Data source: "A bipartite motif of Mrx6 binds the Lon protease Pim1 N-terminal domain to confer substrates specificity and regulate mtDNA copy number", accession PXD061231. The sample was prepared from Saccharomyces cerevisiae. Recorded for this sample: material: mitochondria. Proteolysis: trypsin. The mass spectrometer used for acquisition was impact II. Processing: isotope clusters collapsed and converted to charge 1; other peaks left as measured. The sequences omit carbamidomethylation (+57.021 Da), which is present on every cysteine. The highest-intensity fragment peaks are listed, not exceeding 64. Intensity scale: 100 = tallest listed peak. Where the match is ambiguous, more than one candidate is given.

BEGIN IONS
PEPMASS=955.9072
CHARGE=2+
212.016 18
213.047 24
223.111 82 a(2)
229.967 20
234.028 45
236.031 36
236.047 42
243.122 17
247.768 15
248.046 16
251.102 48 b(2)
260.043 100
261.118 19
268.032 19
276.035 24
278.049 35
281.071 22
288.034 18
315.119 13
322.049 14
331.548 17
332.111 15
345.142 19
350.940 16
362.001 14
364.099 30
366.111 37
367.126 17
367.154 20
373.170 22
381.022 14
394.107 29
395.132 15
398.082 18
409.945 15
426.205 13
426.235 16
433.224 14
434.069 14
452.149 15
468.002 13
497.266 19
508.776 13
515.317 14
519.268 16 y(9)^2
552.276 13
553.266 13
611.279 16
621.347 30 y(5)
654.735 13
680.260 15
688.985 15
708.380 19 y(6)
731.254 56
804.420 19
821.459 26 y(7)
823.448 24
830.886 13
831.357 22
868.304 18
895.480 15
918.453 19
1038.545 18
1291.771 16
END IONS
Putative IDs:
1. SYDYDDDSEISFRGNK, strong, 90%
PTMs: none
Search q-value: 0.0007
Species: Saccharomyces cerevisiae
Precursor neutral mass: 1909.800 Da
Residues the ladder does not order: S1-Y2, D3-D7, S8-E9, F12-K16